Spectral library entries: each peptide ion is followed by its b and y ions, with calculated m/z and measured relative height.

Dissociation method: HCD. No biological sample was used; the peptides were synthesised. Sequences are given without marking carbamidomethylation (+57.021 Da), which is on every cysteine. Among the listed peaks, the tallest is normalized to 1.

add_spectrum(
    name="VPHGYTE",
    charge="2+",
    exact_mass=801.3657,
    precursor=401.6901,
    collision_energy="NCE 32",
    peak_list={148.060: (1.00, "y1+"), 197.128: (0.09, "b2+"), 249.108: (0.24, "y2+"), 334.187: (0.11, "b3+"), 391.209: (0.16, "b4+"), 554.272: (0.17, "b5+"), 606.252: (0.07, "y5+"), 655.320: (0.10, "b6+"), 703.305: (0.13, "y6+")}
)

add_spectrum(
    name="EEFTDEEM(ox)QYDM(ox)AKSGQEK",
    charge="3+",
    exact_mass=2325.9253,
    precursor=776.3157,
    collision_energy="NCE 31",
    peak_list={147.113: (0.19, "y1+"), 259.092: (1.00, "b2+"), 276.155: (0.18, "y2+"), 406.161: (0.08, "b3+"), 447.721: (0.15, "y8++"), 461.235: (0.24, "y4+"), 505.235: (0.21, "y9++"), 548.267: (0.69, "y5+"), 586.766: (0.26, "y10++"), 650.796: (0.15, "y11++"), 676.362: (0.26, "y6+"), 724.313: (0.51, "y12++"), 747.400: (0.26, "y7+"), 788.835: (0.29, "y13++"), 853.356: (0.43, "y14++"), 894.435: (0.24, "y8+"), 910.869: (0.76, "y15++"), 961.393: (0.70, "y16++"), 1009.462: (0.36, "y9+"), 1034.927: (0.25, "y17++"), 1172.525: (0.22, "y10+"), 1300.584: (0.08, "y11+")}
)

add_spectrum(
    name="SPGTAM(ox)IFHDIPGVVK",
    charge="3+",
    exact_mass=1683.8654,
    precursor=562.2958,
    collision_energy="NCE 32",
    peak_list={147.113: (0.47, "y1+"), 173.128: (0.02, "y3++"), 185.092: (0.39, "b2+"), 242.114: (0.12, "b3+"), 246.181: (0.36, "y2+"), 250.166: (0.02, "y5++"), 343.161: (0.06, "b4+"), 345.250: (0.01, "y3+"), 402.271: (0.02, "y4+"), 414.198: (0.02, "b5+"), 432.751: (0.17, "y8++"), 499.324: (0.57, "y5+"), 506.285: (0.13, "y9++"), 537.240: (0.13, "b10++"), 561.234: (0.02, "b6+"), 562.827: (0.10, "y10++"), 593.782: (0.04, "b11++"), 612.408: (0.17, "y6+"), 636.344: (0.12, "y11++"), 670.819: (0.07, "b13++"), 671.863: (0.27, "y12++"), 674.318: (0.04, "b7+"), 720.353: (0.02, "b14++"), 722.387: (0.23, "y13++"), 727.435: (0.30, "y7+"), 750.898: (1.00, "y14++"), 799.424: (0.08, "y15++"), 821.386: (0.02, "b8+"), 864.494: (0.24, "y8+"), 1011.562: (0.18, "y9+"), 1124.646: (0.06, "y10+"), 1186.556: (0.06, "b11+")}
)

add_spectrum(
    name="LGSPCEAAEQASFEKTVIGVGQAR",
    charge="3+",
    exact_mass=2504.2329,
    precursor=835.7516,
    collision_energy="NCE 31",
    peak_list={171.113: (0.36, "b2+"), 175.119: (0.29, "y1+"), 258.145: (0.21, "b3+"), 374.215: (0.05, "y3+"), 431.236: (0.30, "y4+"), 514.814: (0.13, "y10++"), 530.305: (0.13, "y5+"), 587.326: (0.98, "y6+"), 696.386: (0.10, "y13++"), 700.410: (1.00, "y7+"), 731.904: (0.09, "y14++"), 795.934: (0.14, "y15++"), 799.478: (0.51, "y8+"), 860.455: (0.32, "y16++"), 895.973: (0.45, "y17++"), 900.526: (0.80, "y9+"), 931.492: (0.60, "y18++"), 996.013: (0.54, "y19++"), 1028.621: (0.25, "y10+"), 1076.029: (0.47, "y20++"), 1124.555: (0.42, "y21++"), 1157.664: (0.20, "y11+"), 1196.582: (0.07, "y23++"), 1304.732: (0.11, "y12+"), 1391.764: (0.18, "y13+"), 1462.801: (0.12, "y14+"), 1590.860: (0.07, "y15+")}
)

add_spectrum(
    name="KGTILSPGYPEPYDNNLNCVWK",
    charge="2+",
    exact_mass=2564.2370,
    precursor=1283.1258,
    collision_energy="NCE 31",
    peak_list={287.171: (0.08, "b3+"), 333.192: (0.41, "y2+"), 400.255: (0.20, "b4+"), 432.261: (0.09, "y3+"), 513.340: (0.35, "b5+"), 592.291: (0.17, "y4+"), 600.372: (1.00, "b6+"), 706.334: (0.18, "y5+"), 754.446: (0.09, "b8+"), 776.348: (0.09, "y12++"), 917.509: (0.94, "b9+"), 930.462: (0.12, "b17++"), 933.461: (0.13, "y7+"), 983.444: (0.20, "y16++"), 1026.960: (0.12, "y17++"), 1047.504: (0.38, "y8+"), 1067.499: (0.18, "b19++"), 1143.604: (0.38, "b11+"), 1162.531: (0.13, "y9+"), 1210.073: (0.11, "b21++"), 1219.078: (0.08, "y21++"), 1422.647: (0.47, "y11+"), 1518.747: (0.15, "b14+"), 1648.742: (0.87, "y13+"), 1811.806: (0.13, "y14+"), 1965.880: (0.65, "y16+")}
)

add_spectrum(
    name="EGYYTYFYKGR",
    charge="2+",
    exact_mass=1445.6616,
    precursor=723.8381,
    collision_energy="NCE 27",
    peak_list={175.119: (0.06, "y1+"), 187.071: (0.17, "b2+"), 232.140: (0.26, "y2+"), 350.135: (0.51, "b3+"), 360.235: (0.21, "y3+"), 417.219: (0.06, "y6++"), 467.743: (0.15, "y7++"), 513.198: (0.07, "b4+"), 523.299: (0.42, "y4+"), 549.274: (0.45, "y8++"), 614.246: (0.06, "b5+"), 630.806: (0.30, "y9++"), 659.317: (0.64, "y10++"), 670.367: (0.71, "y5+"), 777.309: (0.03, "b6+"), 833.430: (0.83, "y6+"), 924.377: (0.02, "b7+"), 934.478: (1.00, "y7+"), 1097.542: (0.49, "y8+"), 1260.605: (0.04, "y9+"), 1317.626: (0.01, "y10+")}
)

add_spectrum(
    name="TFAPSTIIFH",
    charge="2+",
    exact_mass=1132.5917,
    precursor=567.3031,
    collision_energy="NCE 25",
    peak_list={156.077: (0.04, "y1+"), 249.123: (0.80, "b2+"), 303.145: (0.06, "y2+"), 320.160: (0.40, "b3+"), 407.727: (0.57, "y7++"), 416.229: (0.05, "y3+"), 443.245: (0.37, "y8++"), 529.313: (0.02, "y4+"), 630.361: (0.05, "y5+"), 717.393: (0.09, "y6+"), 814.446: (1.00, "y7+"), 885.483: (0.70, "y8+")}
)